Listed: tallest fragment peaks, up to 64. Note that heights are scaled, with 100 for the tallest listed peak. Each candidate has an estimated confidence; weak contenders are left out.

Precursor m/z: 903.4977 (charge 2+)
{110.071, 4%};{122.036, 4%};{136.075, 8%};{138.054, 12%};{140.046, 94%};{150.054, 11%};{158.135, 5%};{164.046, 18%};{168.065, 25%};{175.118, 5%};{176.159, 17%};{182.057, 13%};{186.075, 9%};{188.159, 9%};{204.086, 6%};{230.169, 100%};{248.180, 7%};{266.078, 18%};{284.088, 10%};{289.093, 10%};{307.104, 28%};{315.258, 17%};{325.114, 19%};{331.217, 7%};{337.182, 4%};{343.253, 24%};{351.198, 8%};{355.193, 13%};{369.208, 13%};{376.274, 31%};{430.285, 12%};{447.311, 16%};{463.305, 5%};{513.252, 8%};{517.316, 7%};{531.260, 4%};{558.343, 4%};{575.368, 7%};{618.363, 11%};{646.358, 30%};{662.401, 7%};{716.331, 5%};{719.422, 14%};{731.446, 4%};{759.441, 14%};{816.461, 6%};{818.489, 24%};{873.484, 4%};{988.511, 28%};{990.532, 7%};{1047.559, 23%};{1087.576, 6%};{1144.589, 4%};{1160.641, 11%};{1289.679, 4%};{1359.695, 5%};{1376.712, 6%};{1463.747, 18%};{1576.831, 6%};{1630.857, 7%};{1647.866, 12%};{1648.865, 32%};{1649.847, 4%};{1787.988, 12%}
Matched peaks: {"376.274": "y1+ +K[TMT6plex]", "447.311": "y2+ +A", "575.368": "y3+ +Q", "662.401": "y4+ +S", "719.422": "y5+ +G", "818.489": "y6+ +V", "990.532": "y8+ +GD", "1047.559": "y9+ +G", "1160.641": "y10+ +I", "1289.679": "y11+ +E", "1376.712": "y12+ +S", "1463.747": "y13+ +S", "343.253": "b1+ +[TMT6plex]-I", "430.285": "b2+ +S", "517.316": "b3+ +S", "646.358": "b4+ +E", "759.441": "b5+ +I", "816.461": "b6+ +G", "873.484": "b7+ +G", "988.511": "b8+ +D", "1087.576": "b9+ +V", "1144.589": "b10+ +G", "1359.695": "b12+ +SQ", "558.343": "y3-NH3+", "315.258": "a1+", "618.363": "a4+", "731.446": "a5+", "230.169": "whole tag"}
Matches: {"[TMT6plex]-ISSEIGGDVGSQAK[TMT6plex]": 0.90}
Modified residues: a TMT 6/10/11-plex tag on the N-terminus and a TMT 6/10/11-plex tag on K14 | Calculated monoisotopic mass: 1804.9936 Da | Mass error: -7.1 ppm | Bonds covered: 13 of 13 | Taxon: Nematostella vectensis

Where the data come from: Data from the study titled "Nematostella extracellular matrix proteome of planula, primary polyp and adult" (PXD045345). Sampled organism(s): Nematostella vectensis. The sample: material: decellularized mesoglea (extracellular matrix). Cleavage enzyme: trypsin. Run on Q Exactive.